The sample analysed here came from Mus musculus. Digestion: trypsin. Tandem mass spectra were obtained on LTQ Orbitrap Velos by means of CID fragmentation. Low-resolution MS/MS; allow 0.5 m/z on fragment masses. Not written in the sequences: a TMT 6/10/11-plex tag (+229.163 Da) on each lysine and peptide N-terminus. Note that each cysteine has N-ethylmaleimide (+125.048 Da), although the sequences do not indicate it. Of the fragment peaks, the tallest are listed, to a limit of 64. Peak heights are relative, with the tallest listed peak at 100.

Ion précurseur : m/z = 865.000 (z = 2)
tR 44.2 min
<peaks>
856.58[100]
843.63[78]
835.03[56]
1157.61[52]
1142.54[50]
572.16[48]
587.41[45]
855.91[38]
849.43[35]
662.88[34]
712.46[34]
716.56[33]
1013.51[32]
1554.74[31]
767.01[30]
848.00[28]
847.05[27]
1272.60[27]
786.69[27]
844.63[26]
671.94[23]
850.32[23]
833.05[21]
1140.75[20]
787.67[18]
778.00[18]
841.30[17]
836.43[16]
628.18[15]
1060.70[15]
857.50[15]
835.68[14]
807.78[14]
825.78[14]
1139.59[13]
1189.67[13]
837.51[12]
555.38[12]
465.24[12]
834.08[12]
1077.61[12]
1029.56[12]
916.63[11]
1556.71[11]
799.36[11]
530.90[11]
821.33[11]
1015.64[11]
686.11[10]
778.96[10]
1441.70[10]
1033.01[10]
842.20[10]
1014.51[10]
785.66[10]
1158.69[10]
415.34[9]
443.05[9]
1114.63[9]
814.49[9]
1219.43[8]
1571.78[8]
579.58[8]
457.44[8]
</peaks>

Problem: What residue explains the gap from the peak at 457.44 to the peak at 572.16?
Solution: A difference of 114.72 is observed; it matches aspartate (D), residue mass 115.03.

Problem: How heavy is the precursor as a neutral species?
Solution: 1727.985 Da, which is the difference m/z − 1.00728 multiplied by 2.

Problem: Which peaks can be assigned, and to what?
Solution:
457.44	b2
555.38	b3-NH3
572.16	b3
579.58	y10++
587.41	y5
716.56	y6
778.00	b12++
855.91	precursor-H2O++
916.63	y8
1013.51	b7
1014.51	b7 M+1
1029.56	y9
1139.59	y10-H2O
1142.54	b8
1157.61	y10
1158.69	y10 M+1
1272.60	y11
1441.70	b11
1554.74	b12

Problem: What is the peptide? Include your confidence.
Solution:
1) ARDQLAEELSVLR (prob. 99%)

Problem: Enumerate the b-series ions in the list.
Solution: b2, b3, b7, b8, b11 and b12.

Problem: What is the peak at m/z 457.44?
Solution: Peak m/z 457.44 -> b2: the first 2 residues (AR), charge 1+.

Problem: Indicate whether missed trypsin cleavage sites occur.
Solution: The enzyme failed to cut after R2, giving a count of 1.